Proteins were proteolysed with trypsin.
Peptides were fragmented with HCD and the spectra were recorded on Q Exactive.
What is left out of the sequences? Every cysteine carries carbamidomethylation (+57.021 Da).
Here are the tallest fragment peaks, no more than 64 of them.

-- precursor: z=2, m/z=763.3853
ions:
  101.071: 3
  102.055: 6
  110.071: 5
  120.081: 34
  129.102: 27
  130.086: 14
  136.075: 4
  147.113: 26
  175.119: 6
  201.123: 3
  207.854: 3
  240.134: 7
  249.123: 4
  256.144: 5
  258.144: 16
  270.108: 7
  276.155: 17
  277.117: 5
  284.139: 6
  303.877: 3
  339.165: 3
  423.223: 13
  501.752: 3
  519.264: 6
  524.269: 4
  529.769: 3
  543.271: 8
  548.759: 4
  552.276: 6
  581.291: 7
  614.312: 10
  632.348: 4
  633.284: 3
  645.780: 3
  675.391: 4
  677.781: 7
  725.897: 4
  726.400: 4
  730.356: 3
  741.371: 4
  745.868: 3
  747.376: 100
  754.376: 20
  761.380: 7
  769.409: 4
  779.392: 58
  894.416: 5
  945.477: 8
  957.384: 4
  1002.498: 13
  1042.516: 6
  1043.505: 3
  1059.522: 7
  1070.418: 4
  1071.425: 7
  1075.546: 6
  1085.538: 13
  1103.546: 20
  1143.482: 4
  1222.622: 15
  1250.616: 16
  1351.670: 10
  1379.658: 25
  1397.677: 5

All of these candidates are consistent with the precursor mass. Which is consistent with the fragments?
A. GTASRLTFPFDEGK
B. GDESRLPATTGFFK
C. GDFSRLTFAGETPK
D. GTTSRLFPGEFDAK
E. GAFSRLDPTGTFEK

Answer: E

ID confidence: 0.99
Explained peaks:
a2+	101.07
imm(E)	102.06
imm(F)	120.08
y1-H2O+	129.10
y1-NH3+	130.09
y1+	147.11
int TF	249.12
y2-H2O+	258.14
y2+	276.16
int FE	277.12
y3+	423.22
b10++	501.75
b5+	519.26
y4+	524.27
b11-H2O++	543.27
b11++	552.28
y5+	581.29
b6+	632.35
int PTGTFE	633.28
b7-NH3+	730.36
b7+	747.38
parent-H2O++	754.38
y7-H2O+	761.38
y7+	779.39
y8+	894.42
b9+	945.48
b10+	1002.50
a11+	1075.55
b11-H2O+	1085.54
b11+	1103.55
a12+	1222.62
b12+	1250.62
b13+	1379.66